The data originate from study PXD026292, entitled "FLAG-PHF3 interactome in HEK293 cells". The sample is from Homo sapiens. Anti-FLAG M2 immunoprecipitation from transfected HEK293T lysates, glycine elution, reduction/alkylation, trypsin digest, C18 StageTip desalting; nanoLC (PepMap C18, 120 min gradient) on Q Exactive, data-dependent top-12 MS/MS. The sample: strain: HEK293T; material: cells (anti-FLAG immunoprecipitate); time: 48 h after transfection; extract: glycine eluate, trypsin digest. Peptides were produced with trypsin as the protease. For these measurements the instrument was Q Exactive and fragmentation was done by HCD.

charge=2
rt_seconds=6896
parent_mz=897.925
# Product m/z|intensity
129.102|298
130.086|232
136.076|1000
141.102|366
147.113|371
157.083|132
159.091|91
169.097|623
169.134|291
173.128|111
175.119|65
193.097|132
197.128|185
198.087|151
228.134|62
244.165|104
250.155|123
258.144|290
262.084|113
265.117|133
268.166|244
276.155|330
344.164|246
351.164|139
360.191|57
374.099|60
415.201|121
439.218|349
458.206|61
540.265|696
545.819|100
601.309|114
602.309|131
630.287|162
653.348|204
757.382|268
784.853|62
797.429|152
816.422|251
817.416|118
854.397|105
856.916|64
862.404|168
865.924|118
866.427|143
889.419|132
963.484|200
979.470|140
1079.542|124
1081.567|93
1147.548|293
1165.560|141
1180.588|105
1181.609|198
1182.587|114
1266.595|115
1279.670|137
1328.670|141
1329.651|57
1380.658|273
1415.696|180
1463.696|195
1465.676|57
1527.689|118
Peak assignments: 147.113 = y1 +K; 276.155 = y2 +E; 439.218 = y3 +Y; 540.265 = y4 +T; 653.348 = y5 +I; 816.422 = y6 +Y; 963.484 = y7 +F; 1165.560 = y8 +W[+15.9949]; 1266.595 = y9 +T; 1380.658 = y10 +N; 1527.689 = y11 +M[+15.9949]; 862.404 = y13(2+) +PV; 169.097 = b2 +AP; 268.166 = b3 +V; 415.201 = b4 +M[+15.9949]; 630.287 = b6 +NT; 129.102 = y1-H2O; 130.086 = y1-NH3; 258.144 = y2-H2O; 1147.548 = y8-H2O; 250.155 = b3-H2O; 141.102 = a2; 865.924 = precursor-CH4SO(2+); 889.419 = precursor-NH3(2+); 169.134 = int. PV-CO; 197.128 = int. PV; 262.084 = int. M[+15.9949]N; 265.117 = int. TY; 344.164 = int. PVM[+15.9949]; 458.206 = int. PVM[+15.9949]N; 136.076 = imm. Y; 159.091 = imm. W; 866.427 = precursor-CH4SO(2+)+i
Candidates, best first: {"APVM[+15.9949]NTW[+15.9949]FYITYEK": "75%"}
Observed mass: 1793.835 Da